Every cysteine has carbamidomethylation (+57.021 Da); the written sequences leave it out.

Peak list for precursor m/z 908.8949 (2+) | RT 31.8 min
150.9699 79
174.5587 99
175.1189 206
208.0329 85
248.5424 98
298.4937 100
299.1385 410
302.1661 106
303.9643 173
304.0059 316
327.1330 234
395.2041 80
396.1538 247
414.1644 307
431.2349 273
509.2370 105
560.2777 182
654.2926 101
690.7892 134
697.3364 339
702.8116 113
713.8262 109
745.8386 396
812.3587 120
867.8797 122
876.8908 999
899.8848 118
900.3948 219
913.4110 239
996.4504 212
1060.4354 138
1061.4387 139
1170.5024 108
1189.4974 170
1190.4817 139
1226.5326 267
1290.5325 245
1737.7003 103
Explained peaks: y1 = 175.1189, y3 = 431.2349, y4 = 560.2777, y5 = 697.3364, y6 = 812.3587, y7 = 913.4110, y8 = 1060.4354, y9 = 1189.4974, y10 = 1290.5325, b2 = 327.1330, b3 = 414.1644, y8-CH4SO = 996.4504, y10-CH4SO = 1226.5326, b3-H2O = 396.1538, b4-H2O = 509.2370, a2 = 299.1385, precursor-CH4SO(2+) = 876.8908, precursor-H2O(2+) = 899.8848, y8 iso1 = 1061.4387
Proposed peptide: YYSLTEM[Oxidation]TDHEQQR
Estimated confidence: 99%
Other contenders: n/a
Calculated monoisotopic mass: 1815.7734 Da
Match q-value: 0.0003
From protein: Creatine kinase S-type, mitochondrial (ckmt2a, A0A2R9YJH5)
Residues: 206-219
Residues whose order the peaks leave open: none

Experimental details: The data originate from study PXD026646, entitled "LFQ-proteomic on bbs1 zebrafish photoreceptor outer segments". The sample originates from Danio rerio. Experimental condition: material: photoreceptor outer segments (retina); genotype: wild type sibling; time: adult, 5 months; extract: sucrose gradient enriched outer segments. Peptides were generated by digestion with trypsin. The instrument was Q Exactive HF, and the fragmentation method was HCD.